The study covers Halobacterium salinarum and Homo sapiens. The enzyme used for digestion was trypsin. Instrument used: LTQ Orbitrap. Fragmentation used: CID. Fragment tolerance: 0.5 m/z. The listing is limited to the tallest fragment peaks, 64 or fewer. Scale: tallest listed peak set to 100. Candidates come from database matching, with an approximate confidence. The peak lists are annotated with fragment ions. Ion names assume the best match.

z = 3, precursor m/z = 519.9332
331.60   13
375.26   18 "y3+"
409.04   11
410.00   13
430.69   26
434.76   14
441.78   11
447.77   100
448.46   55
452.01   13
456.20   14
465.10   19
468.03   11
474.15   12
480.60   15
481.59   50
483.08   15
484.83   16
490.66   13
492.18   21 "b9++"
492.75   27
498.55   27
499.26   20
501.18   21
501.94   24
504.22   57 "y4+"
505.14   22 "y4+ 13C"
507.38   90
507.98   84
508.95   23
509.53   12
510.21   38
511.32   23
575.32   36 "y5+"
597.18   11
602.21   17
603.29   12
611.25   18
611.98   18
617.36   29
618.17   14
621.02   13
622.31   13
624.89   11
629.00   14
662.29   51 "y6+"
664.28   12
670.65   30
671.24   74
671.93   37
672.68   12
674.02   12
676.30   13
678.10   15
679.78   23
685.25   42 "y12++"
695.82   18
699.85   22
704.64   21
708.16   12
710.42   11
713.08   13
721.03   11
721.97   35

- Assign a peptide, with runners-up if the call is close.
  STQLHTDISAETVR
Posterior probability: 0.98

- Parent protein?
  SufB domain protein (sufB2, Q9HRV5, Halobacterium salinarum), residues 2 to 15.

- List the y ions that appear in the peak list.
  y3, y4, y5, y6 and y12.